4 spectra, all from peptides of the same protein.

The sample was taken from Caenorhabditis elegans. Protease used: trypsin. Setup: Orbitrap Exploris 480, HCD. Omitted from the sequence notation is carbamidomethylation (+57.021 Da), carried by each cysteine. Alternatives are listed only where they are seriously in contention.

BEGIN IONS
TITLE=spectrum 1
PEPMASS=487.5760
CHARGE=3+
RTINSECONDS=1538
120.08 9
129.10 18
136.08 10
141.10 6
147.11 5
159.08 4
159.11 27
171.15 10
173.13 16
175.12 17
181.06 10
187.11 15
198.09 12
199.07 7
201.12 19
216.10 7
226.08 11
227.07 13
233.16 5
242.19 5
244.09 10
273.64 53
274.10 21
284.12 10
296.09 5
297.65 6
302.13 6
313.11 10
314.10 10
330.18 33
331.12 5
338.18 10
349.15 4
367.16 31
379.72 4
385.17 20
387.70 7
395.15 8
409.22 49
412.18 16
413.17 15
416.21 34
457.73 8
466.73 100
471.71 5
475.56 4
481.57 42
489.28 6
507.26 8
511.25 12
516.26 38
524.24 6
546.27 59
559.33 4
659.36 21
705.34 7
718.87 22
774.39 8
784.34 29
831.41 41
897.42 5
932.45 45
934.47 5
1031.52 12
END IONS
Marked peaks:
ion	m/z
y1	175.12
y2	338.18
y3	409.22
y4	546.27
y4(2+)	273.64
y5	659.36
y5(2+)	330.18
y6	774.39
y6(2+)	387.70
y7	831.41
y7(2+)	416.21
y8	932.45
y8(2+)	466.73
y9	1031.52
y9(2+)	516.26
b2	244.09
b3	331.12
y8-H2O(2+)	457.73
y9-H2O(2+)	507.26
b2-H2O	226.08
b2-NH3	227.07
b3-H2O	313.11
b3-NH3	314.10
b4-H2O	412.18
b4-NH3	413.17
b5-H2O	511.25
b8-H2O	784.34
b9-H2O	897.42
a2	216.10
parent-H2O(3+)	481.57
int TG	159.08
int SV-CO	159.11
int VT-CO	173.13
int SV	187.11
int VT	201.12
int TGD	274.10
int DSV-H2O	284.12
int DSV	302.13
imm(Y)	136.08
Call: QDSVVTGDIHAYR, probability 99%

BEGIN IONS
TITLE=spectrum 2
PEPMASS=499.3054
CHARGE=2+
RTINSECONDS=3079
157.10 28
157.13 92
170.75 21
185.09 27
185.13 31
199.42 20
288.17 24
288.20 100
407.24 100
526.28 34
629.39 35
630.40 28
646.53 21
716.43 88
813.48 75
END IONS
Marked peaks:
ion	m/z
y2	288.20
y5	629.39
y6	716.43
y7	813.48
y7(2+)	407.24
b2	185.13
a2	157.13
int PS-CO	157.10
int PS	185.09
int PSLLD	526.28
Call: AIPSLLDIR, probability 98%

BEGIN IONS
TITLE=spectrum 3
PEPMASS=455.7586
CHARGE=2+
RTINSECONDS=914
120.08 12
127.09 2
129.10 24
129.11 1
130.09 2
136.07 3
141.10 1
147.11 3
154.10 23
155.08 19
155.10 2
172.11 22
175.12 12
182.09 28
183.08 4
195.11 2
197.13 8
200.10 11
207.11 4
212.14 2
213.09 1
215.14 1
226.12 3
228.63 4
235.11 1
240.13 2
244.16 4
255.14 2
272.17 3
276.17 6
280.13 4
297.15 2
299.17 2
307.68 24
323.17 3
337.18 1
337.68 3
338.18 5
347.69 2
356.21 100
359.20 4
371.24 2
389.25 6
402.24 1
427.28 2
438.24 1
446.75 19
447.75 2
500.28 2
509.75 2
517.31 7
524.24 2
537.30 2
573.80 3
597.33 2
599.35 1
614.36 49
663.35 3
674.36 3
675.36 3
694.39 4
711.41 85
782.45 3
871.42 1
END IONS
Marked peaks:
ion	m/z
y1	175.12
y2	276.17
y3	389.25
y4	517.31
y5	614.36
y5(2+)	307.68
y6	711.41
y6(2+)	356.21
y7	782.45
b2	200.10
b3	297.15
y3-H2O	371.24
y4-NH3	500.28
y5-NH3	597.33
y5-NH3(2+)	299.17
y6-NH3	694.39
y6-NH3(2+)	347.69
b2-H2O	182.09
b2-NH3	183.08
b3-NH3	280.13
a2	172.11
parent-H2O(2+)	446.75
int PP	195.11
int IT-H2O	197.13
int IT	215.14
int PQ	226.12
int PPQ	323.17
int PPQIT	537.30
imm(R)	129.11
Call: QAPPQITR, probability 99%

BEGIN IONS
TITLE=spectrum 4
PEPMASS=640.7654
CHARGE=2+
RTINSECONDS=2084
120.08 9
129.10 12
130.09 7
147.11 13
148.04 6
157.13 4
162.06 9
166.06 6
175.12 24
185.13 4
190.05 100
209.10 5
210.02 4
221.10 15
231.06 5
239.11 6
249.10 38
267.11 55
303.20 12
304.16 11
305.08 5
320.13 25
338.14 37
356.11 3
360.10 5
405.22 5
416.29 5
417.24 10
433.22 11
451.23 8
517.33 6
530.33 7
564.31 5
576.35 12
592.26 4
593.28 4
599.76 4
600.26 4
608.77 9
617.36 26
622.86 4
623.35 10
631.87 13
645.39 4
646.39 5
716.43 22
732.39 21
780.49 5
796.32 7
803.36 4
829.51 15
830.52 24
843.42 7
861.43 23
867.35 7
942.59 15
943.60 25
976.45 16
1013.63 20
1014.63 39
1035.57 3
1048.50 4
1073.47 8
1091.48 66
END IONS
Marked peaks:
ion	m/z
y1	175.12
y2	304.16
y3	417.24
y4	530.33
y5	617.36
y6	732.39
y7	861.43
y8	976.45
y9	1091.48
b1	190.05
b2	305.08
y7-H2O	843.42
y9-H2O	1073.47
b3-CH4SO	356.11
a1	162.06
parent-CH4SO(2+)	608.77
int DDE	360.10
Call: (+42.01)-M(+15.99)DDEDSLLER, probability 90%

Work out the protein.
YTH domain-containing protein (C15C6.3, Q9XVT2).

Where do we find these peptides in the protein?
MDDEDSLLER (1-10), AIPSLLDIR (190-198), QAPPQITR (253-260), QDSVVTGDIHAYR (426-438).

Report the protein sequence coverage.
That is 40 of 699 residues, so 6%.